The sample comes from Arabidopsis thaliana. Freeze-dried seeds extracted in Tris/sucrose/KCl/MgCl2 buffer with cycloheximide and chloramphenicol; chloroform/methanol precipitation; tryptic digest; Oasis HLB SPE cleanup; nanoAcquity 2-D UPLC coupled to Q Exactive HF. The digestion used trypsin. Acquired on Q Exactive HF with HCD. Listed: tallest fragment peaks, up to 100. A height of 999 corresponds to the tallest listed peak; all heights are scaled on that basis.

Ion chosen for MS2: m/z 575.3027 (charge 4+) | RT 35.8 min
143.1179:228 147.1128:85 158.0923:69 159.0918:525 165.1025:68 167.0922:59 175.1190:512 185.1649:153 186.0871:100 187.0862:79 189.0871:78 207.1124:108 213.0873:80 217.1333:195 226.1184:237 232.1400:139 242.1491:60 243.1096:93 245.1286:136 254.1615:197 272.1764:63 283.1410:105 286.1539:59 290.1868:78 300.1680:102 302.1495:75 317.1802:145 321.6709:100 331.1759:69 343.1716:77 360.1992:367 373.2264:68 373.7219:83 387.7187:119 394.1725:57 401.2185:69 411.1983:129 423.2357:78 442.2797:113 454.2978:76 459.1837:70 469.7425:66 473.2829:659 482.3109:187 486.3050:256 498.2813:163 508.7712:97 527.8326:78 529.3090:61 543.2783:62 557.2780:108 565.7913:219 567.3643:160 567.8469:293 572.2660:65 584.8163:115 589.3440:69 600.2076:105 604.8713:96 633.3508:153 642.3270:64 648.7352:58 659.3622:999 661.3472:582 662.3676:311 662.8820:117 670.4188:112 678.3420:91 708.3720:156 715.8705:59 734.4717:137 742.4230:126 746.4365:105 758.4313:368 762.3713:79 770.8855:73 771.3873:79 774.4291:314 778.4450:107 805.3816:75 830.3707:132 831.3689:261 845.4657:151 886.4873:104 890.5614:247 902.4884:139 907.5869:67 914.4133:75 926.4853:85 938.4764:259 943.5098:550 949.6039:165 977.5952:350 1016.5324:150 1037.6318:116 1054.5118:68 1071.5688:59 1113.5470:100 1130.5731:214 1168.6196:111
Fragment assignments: 175.1190 -> y(1) +R, 232.1400 -> y(2) +G, 360.1992 -> y(3) +Q, 473.2829 -> y(4) +L, 659.3622 -> y(5) +W, 758.4313 -> y(6) +V, 886.4873 -> y(7) +Q, 943.5098 -> y(8) +G, 1071.5688 -> y(9) +Q, 1168.6196 -> y(10) +P, 584.8163 -> y(10)(2+), 254.1615 -> b(2) +PR, 498.2813 -> b(4) +PF, 661.3472 -> b(5) +Y, 331.1759 -> b(5)(2+), 774.4291 -> b(6) +L, 387.7187 -> b(6)(2+), 845.4657 -> b(7) +A, 423.2357 -> b(7)(2+), 902.4884 -> b(8) +G, 1016.5324 -> b(9) +N, 508.7712 -> b(9)(2+), 1130.5731 -> b(10) +N, 565.7913 -> b(10)(2+), 678.3420 -> b(12)(2+) +PQ, 770.8855 -> b(14)(2+) +GQ, 158.0923 -> y(1)-17, 343.1716 -> y(3)-17, 321.6709 -> y(5)-17(2+), 926.4853 -> y(8)-17, 1113.5470 -> b(10)-17, 557.2780 -> b(10)-17(2+), 762.3713 -> b(14)-17(2+), 633.3508 -> a(5), 746.4365 -> a(6), 186.0871 -> int. QG, 217.1333 -> int. PF-28, 226.1184 -> int. PQ, 242.1491 -> int. LQ, 243.1096 -> int. AGN, 245.1286 -> int. PF, 272.1764 -> int. WL-28, 283.1410 -> int. PQG, 286.1539 -> int. VW, 300.1680 -> int. WL, 411.1983 -> int. PQGQ, 159.0918 -> immonium W, 771.3873 -> b(14)(2+) isotope
Leading candidate: PRPFYLAGNNPQGQVWLQGR (confidence 99%)
Mods: none | Chemical formula: C105H156N32O27 | Precursor mass error: -0.0 ppm | Intensity explained: 60% | Cleavages seen: 17 of 19 | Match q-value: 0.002 | Neutral mass: 2297.182 Da | Order taken from the database: P1-R2, P3-F4